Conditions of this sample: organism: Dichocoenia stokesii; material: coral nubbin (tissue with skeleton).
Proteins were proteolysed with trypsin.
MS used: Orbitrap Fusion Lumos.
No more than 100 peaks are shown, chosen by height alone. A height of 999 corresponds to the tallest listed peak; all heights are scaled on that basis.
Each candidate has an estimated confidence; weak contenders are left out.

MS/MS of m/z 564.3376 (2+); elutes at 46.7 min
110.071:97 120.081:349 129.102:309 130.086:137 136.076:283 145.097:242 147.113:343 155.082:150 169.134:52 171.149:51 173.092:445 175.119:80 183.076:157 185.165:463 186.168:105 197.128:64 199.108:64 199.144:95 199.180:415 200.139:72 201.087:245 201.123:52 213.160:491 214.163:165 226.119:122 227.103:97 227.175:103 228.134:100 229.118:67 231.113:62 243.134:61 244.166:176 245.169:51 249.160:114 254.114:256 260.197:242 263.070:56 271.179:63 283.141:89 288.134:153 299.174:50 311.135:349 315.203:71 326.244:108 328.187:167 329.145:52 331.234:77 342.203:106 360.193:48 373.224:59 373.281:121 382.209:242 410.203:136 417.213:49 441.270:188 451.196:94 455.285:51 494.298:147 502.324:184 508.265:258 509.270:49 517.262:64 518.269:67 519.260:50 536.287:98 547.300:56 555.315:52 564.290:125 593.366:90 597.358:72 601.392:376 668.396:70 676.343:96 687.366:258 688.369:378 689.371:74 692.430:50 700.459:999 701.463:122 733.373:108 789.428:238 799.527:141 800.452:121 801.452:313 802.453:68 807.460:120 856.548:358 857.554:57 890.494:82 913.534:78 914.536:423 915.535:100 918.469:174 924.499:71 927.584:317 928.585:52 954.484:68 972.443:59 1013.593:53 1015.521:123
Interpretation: EAAGVVVELIK
Confidence: very high
Calculated mass: 1126.6598 Da | Mass error: +0.8 ppm | Explained intensity: 39%
Annotated peaks: y1-H2O+ 129.102, y1-NH3+ 130.086, y1+ 147.113, a2+ 173.092, b2-H2O+ 183.076, b2+ 201.087, int(AGV) 228.134, b3-H2O+ 254.114, y2+ 260.197, int(AAGV) 299.174, b4-H2O+ 311.135, int(VVE) 328.187, b4+ 329.145, int(VEL) 342.203, y3+ 373.281, b5-H2O+ 410.203, int(VVEL) 441.270, int(VELI) 455.285, y4+ 502.324, y5+ 601.392, y6+ 700.459, y6+ isotope 701.463, y7+ 799.527, y8+ 856.548, y8+ isotope 857.554, y9+ 927.584, y9+ isotope 928.585